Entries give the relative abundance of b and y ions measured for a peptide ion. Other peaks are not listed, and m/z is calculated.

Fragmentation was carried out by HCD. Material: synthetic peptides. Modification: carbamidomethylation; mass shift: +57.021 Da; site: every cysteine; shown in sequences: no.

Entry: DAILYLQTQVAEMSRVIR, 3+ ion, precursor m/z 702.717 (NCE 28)
175.119	3	y1
187.071	8	b2
300.155	35	b3
413.239	10	b4
445.747	1	y7^2
481.266	1	y8^2
576.303	5	b5
594.830	2	y10^2
645.353	12	y11^2
689.387	1	b6
709.383	27	y12^2
765.925	49	y13^2
817.445	2	b7
847.456	100	y14^2
903.998	70	y15^2
918.493	1	b8
960.540	7	y16^2

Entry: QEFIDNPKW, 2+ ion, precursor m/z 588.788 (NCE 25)
205.097	70	y1
258.108	39	b2
333.192	11	y2
386.703	5	y6^2
405.177	14	b3
430.245	50	y3
460.237	21	y7^2
486.743	13	b8^2
544.288	33	y4
633.288	4	b5
659.315	100	y5
747.331	5	b6
772.399	47	y6
919.467	82	y7
972.479	19	b8
1048.510	11	y8

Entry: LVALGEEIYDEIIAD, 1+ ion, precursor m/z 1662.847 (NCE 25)
284.197	9	b3
712.388	55	b7
825.472	58	b8
988.535	21	b9
1103.562	28	b10
1232.604	100	b11
1345.689	52	b12
1458.773	13	b13

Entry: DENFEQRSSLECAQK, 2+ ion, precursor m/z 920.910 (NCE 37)
147.113	52	y1
245.077	71	b2
275.171	38	y2
346.208	41	y3
359.120	56	b3
506.239	48	y4
603.798	7	y10^2
635.282	11	y5
741.854	4	y12^2
748.366	5	y6
798.875	15	y13^2
835.398	4	y7
863.397	16	y14^2
919.390	25	b7
922.430	18	y8
1006.422	15	b8
1078.531	16	y9
1093.454	32	b9
1206.539	48	b10
1335.581	100	b11
1495.612	17	b12
1566.649	16	b13

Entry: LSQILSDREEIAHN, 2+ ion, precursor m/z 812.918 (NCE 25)
133.061	4	y1
270.120	52	y2
329.182	11	b3
341.157	27	y3
442.266	11	b4
454.241	9	y4
583.283	6	y5
642.843	6	b11^2
712.860	12	y12^2
746.891	100	b13^2
868.427	15	y7
1070.486	19	y9
1171.595	15	b10
1183.570	14	y10
1284.679	27	b11
1355.717	66	b12

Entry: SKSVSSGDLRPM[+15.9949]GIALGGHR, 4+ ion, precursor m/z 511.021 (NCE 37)
156.593	3	y2^2
175.119	23	y1
185.103	2	y3^2
213.614	8	y4^2
216.134	30	b2
270.156	11	y5^2
303.166	10	b3
305.675	2	y6^2
312.178	5	y2
369.199	13	y3
402.235	7	b4
426.221	100	y4
489.261	3	y14^3
489.267	3	b5
509.270	7	b10^2
512.771	2	y10^2
539.305	35	y5
557.796	1	b11^2
558.294	2	b17^3
576.299	4	b6
590.822	2	y11^2
610.342	42	y6
631.314	5	b12^2
633.320	1	b7
647.364	19	y12^2
659.825	22	b13^2
704.878	3	y13^2
716.367	8	b14^2
733.388	7	y14^2
748.347	7	b8
751.885	7	b15^2
776.904	8	y15^2
820.420	19	y16^2
861.431	1	b9
927.483	1	y9
1017.532	2	b10
1024.536	1	y10

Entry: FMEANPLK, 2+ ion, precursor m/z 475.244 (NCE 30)
147.113	7	y1
260.197	3	y2
279.116	12	b2
357.250	38	y3
401.710	3	y7^2
408.159	2	b3
471.293	9	y4
479.196	1	b4
542.330	22	y5
593.239	2	b5
671.372	100	y6
802.413	43	y7

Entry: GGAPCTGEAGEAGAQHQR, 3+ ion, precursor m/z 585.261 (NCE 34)
115.050	6	b2
175.119	12	y1
186.087	23	b3
283.140	5	b4
303.178	30	y2
320.170	5	y5^2
348.680	34	y6^2
384.199	43	y7^2
440.236	34	y3
448.720	7	y8^2
477.231	23	y9^2
512.750	30	y10^2
568.295	29	y4
577.271	14	y11^2
605.782	48	y12^2
639.332	22	y5
656.305	95	y13^2
696.354	71	y6
736.321	69	y14^2
767.391	59	y7
784.847	100	y15^2
896.433	8	y8
953.455	40	y9
1024.492	22	y10
1210.556	11	y12
1311.604	11	y13

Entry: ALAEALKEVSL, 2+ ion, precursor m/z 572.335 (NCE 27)
132.102	33	y1
185.128	89	b2
219.134	100	y2
256.166	35	b3
318.202	3	y3
349.216	1	b7^2
380.234	1	y7^2
385.208	24	b4
413.737	5	b8^2
444.755	1	y8^2
447.245	2	y4
456.245	18	b5
463.271	3	b9^2
480.274	9	y9^2
506.787	8	b10^2
536.816	3	y10^2
569.329	13	b6
575.340	24	y5
688.424	23	y6
697.424	3	b7
759.461	34	y7
826.467	21	b8
888.504	23	y8
925.535	38	b9
959.541	48	y9
1012.567	13	b10
1072.625	1	y10